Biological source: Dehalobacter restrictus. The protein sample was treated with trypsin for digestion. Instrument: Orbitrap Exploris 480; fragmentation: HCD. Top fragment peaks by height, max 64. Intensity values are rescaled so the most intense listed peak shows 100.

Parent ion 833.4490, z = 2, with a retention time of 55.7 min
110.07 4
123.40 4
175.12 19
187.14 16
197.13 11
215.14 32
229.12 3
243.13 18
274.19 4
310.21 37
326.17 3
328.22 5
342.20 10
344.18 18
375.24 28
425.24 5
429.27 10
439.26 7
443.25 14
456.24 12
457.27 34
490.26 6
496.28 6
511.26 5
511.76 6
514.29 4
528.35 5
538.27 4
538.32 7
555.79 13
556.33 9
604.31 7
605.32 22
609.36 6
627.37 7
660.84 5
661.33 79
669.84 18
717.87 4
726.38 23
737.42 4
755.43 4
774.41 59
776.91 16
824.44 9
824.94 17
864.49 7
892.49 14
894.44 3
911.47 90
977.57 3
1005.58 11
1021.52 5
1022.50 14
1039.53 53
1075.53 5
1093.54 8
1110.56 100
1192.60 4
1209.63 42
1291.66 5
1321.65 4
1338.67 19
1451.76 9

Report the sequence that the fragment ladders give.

With m/z 833.4490 and charge 2+, the precursor has a neutral mass of 1664.883 Da.

y ladder from the C-terminus, baseline water + proton = 19.018:
y1 175.12: +156.10 = R
y2 274.19: +99.07 = V
y3 375.24: +101.05 = T
y4 490.26: +115.02 = D
y5 604.31: +114.05 = N
y6 661.33: +57.02 = G
y7 774.41: +113.08 = L/I
y8 911.47: +137.06 = H
y9 1039.53: +128.06 = Q
y10 1110.56: +71.03 = A
y11 1209.63: +99.07 = V
y12 1338.67: +129.04 = E
y13 1451.76: +113.09 = L/I
Delta (MH+ - last y): 214.13 = a mass that would fit L/I + T

With a proton (1.007) as the starting point, the b ladder from the N-terminus reads:
b2 215.14: +214.13 = a mass that would fit L/I + T
b3 328.22: +113.08 = L/I
b4 457.27: +129.05 = E
b5 556.33: +99.06 = V
b6 627.37: +71.04 = A
b7 755.43: +128.06 = Q
b8 892.49: +137.06 = H
b9 1005.58: +113.09 = L/I
b ion 1291.66: +286.08 = a gap, not read here
The last b ion falls 356.22 short of MH+ minus water, which corresponds to a gap, not read here

That gives [gap 214.13]LEVAQHLGNDTVR; these steps do not settle the rest. Each L may be isoleucine.

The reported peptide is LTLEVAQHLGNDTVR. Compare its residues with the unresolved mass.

214.13 Da is LT, whose residues add up to 214.132.
Total: 1664.885 Da calculated, 1664.883 Da from the precursor.

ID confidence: 99%
Peaks accounted for:
- y1, 175.12
- y2, 274.19
- y3, 375.24
- y4, 490.26
- y5, 604.31
- y6, 661.33
- y7, 774.41
- y8, 911.47
- y8^2, 456.24
- y9, 1039.53
- y10, 1110.56
- y10^2, 555.79
- y11, 1209.63
- y11^2, 605.32
- y12, 1338.67
- y12^2, 669.84
- y13, 1451.76
- y13^2, 726.38
- y14^2, 776.91
- b2, 215.14
- b3, 328.22
- b4, 457.27
- b5, 556.33
- b6, 627.37
- b7, 755.43
- b8, 892.49
- b9, 1005.58
- b12, 1291.66
- y8-NH3, 894.44
- y9-H2O, 1021.52
- y9-NH3, 1022.50
- y9-H2O^2, 511.26
- y9-NH3^2, 511.76
- y10-NH3, 1093.54
- y11-NH3, 1192.60
- y12-NH3, 1321.65
- y12-H2O^2, 660.84
- y13-NH3^2, 717.87
- b2-H2O, 197.13
- b3-H2O, 310.21
- b4-H2O, 439.26
- b5-H2O, 538.32
- b6-H2O, 609.36
- b7-H2O, 737.42
- a2, 187.14
- a4, 429.27
- a8, 864.49
- p-H2O^2, 824.44
- p-NH3^2, 824.94
- internal EV, 229.12
- internal LE, 243.13
- internal TLE-H2O, 326.17
- internal LEV, 342.20
- internal TLE, 344.18
- internal TLEV, 443.25
- immonium H, 110.07